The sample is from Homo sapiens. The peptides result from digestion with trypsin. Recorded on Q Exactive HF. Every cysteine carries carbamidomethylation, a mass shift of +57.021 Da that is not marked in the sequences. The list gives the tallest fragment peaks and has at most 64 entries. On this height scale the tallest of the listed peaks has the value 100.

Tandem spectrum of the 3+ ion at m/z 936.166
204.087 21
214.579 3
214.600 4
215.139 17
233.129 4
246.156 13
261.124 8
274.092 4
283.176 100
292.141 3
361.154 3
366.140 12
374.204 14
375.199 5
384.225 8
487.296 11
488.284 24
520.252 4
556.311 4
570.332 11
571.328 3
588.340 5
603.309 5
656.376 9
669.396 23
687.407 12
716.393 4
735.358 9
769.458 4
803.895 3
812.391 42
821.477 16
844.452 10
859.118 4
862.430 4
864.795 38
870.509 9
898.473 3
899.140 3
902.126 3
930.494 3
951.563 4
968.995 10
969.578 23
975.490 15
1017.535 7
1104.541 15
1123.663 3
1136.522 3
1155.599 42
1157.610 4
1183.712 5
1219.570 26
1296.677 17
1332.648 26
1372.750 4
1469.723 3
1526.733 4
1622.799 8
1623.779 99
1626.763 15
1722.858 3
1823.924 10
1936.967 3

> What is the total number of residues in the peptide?
Residue count: 25.

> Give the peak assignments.
- 246.156: y_2 +AR
- 375.199: y_3 +Q(deam)
- 488.284: y_4 +I
- 603.309: y_5 +D
- 716.393: y_6 +L
- 844.452: y_7 +Q
- 975.490: y_8 +M
- 1104.541: y_9 +E
- 1219.570: y_10 +D
- 1332.648: y_11 +L
- 1469.723: y_12 +H
- 735.358: y_12²⁺
- 1526.733: y_13 +G
- 1623.779: y_14 +P
- 812.391: y_14²⁺
- 1722.858: y_15 +V
- 1936.967: y_17 +LT
- 968.995: y_17²⁺
- 1155.599: y_20²⁺ +PYI
- 1296.677: y_23²⁺ +PGK
- 898.473: y_24³⁺ +T
- 215.139: b_2 +IT
- 870.509: b_8
- 1183.712: b_11 +LTV
- 669.396: b_13²⁺ +PG
- 930.494: p-NH3³⁺
- 233.129: internal-PY-CO
- 261.124: internal-PY
- 283.176: internal-PGK
- 292.141: internal-PGH
- 384.225: internal-TPGK
- 520.252: internal-PGHLD
- 588.340: internal-PYILT
- 656.376: internal-PGKPYI
- 687.407: internal-PYILTV

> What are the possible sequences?
1. ITPGKPYILTVPGHLDEMQLDIQ(deam)AR: 99%